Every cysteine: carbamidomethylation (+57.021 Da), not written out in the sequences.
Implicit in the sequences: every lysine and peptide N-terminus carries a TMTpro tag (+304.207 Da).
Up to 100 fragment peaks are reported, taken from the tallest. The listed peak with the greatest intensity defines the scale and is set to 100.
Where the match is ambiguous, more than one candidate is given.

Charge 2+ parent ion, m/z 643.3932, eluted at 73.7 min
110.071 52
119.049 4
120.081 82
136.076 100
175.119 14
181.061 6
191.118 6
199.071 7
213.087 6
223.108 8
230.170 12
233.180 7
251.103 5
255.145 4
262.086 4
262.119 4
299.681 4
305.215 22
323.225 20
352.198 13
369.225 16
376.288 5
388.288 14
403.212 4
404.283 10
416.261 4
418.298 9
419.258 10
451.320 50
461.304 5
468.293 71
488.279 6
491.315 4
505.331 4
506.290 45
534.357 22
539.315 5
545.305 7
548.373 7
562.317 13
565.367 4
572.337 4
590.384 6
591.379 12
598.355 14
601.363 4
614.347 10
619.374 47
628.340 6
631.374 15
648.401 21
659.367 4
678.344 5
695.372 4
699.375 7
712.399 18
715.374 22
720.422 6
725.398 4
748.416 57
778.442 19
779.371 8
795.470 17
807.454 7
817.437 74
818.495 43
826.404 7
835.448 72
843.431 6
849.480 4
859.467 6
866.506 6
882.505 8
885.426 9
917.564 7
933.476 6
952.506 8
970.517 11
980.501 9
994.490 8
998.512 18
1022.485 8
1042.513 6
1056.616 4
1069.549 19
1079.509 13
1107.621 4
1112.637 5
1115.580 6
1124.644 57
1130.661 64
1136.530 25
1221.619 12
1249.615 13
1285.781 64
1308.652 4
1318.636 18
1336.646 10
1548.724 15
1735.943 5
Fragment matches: 175.119 y1 +R | 369.225 y3 +PP | 468.293 y4 +V | 795.470 y7 +VLD | 882.505 y8 +S | 404.283 b1 +V | 491.315 b2 +S | 590.384 b3 +V | 818.495 b5 +LD | 917.564 b6 +V | 255.145 y2-17 | 352.198 y3-17 | 778.442 y7-17 | 376.288 a1 | 1285.781 precursor | 305.215 whole tag
Ranked matches: {"VSVLDVPPR": 0.70, "none of these": 0.30}

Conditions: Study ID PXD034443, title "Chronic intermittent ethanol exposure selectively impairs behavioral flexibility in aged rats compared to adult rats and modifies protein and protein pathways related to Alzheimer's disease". organism=Rattus norvegicus. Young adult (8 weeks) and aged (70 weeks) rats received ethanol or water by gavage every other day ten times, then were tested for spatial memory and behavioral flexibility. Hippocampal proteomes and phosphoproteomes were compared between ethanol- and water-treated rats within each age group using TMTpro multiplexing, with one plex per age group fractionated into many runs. The proteins underwent trypsin digestion. MS/MS acquired on Q Exactive HF.